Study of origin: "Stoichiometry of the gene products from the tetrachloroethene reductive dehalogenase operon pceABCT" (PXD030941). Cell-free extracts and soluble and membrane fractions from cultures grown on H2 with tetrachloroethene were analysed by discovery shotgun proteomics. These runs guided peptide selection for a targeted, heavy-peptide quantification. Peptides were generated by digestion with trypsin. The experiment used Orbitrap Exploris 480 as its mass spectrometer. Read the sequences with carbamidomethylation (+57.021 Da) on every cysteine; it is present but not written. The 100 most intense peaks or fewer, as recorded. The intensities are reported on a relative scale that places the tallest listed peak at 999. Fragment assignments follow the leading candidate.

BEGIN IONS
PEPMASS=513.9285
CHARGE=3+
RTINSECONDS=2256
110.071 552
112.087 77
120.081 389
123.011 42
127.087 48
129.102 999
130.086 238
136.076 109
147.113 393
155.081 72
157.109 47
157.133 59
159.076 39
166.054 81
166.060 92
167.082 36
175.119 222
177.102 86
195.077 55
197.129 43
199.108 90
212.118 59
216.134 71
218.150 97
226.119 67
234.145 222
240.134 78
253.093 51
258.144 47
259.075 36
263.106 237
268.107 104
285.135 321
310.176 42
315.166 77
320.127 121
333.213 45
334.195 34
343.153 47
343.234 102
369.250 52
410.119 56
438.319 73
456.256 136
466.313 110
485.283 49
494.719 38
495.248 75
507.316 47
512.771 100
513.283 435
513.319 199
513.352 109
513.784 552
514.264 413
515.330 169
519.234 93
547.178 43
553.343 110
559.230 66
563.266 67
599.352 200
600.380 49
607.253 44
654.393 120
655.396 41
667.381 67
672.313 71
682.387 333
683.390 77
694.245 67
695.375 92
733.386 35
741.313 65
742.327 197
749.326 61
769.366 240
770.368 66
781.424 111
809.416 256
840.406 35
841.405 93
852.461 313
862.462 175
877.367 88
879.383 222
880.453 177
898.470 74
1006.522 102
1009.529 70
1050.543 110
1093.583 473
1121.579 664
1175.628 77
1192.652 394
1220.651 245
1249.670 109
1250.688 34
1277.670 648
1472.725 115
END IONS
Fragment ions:
| m/z | ion |
|---|---|
| 166.054 | y1 |
| 263.106 | y2 |
| 320.127 | y3 |
| 862.462 | b7 |
| 1050.543 | b9 |
| 1121.579 | b10 |
| 1220.651 | b11 |
| 1277.670 | b12 |
| 199.108 | y2-64 |
| 127.087 | b2-17^2+ |
| 1093.583 | a10 |
| 1192.652 | a11 |
| 1249.670 | a12 |
| 240.134 | internal SAV-18 |
| 258.144 | internal SAV |
| 315.166 | internal SAVG |
| 110.071 | imm H |
| 112.087 | imm R-17 |
Proposed peptide: RIHRPSDTSAVGPM(ox)
Estimated confidence: 0.65